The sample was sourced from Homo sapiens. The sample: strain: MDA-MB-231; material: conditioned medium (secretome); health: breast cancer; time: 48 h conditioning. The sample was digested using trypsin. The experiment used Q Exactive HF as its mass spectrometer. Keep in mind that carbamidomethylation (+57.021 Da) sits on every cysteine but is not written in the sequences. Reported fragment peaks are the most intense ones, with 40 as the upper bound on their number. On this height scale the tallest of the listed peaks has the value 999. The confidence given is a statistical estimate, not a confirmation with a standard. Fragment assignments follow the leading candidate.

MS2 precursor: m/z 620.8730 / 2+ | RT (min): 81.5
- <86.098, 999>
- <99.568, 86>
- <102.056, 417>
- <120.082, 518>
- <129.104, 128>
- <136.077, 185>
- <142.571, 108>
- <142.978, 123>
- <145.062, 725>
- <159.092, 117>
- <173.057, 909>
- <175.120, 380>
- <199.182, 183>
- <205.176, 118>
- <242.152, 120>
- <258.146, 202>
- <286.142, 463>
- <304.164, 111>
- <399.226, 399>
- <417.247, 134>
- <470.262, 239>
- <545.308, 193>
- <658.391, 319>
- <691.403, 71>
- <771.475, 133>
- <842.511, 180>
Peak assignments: {"86.10": "imm L/I", "102.06": "imm E", "145.06": "a(1)+", "173.06": "b(1)+", "175.12": "y(1)+", "242.15": "int IQ", "258.15": "a(2)+", "286.14": "b(2)+", "304.16": "y(2)+", "399.23": "b(3)+", "417.25": "y(3)+", "470.26": "b(4)+", "545.31": "y(4)+", "658.39": "y(5)+", "771.48": "y(6)+", "842.51": "y(7)+"}
Peptide: (+43.01)-ELLALIQLER [90%]
Mods: carbamylation on the N-terminus; Molecular formula: C55H97N15O17; Intensity explained: 78%; Backbone bonds with an ion: 9 of 9; From protein: Extracellular matrix protein 1 (ECM1, Q16610); Position in protein: 334-343; Order not shown by the fragments: none